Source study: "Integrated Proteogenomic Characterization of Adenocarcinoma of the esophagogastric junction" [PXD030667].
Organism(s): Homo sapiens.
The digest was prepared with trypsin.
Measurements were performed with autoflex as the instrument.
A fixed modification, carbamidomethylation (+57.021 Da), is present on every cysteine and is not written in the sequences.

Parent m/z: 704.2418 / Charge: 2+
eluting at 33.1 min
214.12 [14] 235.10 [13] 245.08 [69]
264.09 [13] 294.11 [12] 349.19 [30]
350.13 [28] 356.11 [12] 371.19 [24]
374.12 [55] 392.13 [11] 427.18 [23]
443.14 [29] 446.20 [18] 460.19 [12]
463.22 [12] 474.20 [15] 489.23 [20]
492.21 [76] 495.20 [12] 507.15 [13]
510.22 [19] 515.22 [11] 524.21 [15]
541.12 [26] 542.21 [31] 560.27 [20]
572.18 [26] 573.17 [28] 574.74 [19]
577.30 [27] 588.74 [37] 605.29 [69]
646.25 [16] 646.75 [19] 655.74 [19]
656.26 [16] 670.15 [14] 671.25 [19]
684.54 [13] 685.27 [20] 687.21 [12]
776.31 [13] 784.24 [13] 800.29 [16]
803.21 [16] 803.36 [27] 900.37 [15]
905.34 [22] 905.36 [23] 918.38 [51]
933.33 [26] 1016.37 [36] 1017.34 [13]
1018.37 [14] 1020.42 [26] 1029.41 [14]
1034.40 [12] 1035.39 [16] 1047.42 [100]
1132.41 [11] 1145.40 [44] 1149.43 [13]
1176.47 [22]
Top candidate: AAAYDIS(+79.97)EDEED
Certainty: 0.99
Modifications: phosphorylation on S7
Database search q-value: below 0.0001
From protein: Choline-phosphate cytidylyltransferase A (PCYT1A, P49585)
Residues: 356-367
Taxon: Homo sapiens
Observed mass: 1406.469 Da
Residues whose order the peaks leave open: Y4-D5, S7-E8, E11-D12
Peak annotations: 214.12 -> b3; 245.08 -> y2-18; 350.13 -> AYD internal; 374.12 -> y3-18; 392.13 -> y3; 463.22 -> AYDI internal; 474.20 -> b5-18; 492.21 -> b5; 507.15 -> y4; 541.12 -> S(+79.97)EDE internal; 577.30 -> a6; 605.29 -> b6; 803.21 -> y6; 803.36 -> b8-98; 918.38 -> b9-98; 933.33 -> y8-98; 1016.37 -> b9; 1047.42 -> b10-98; 1145.40 -> b10; 1176.47 -> b11-98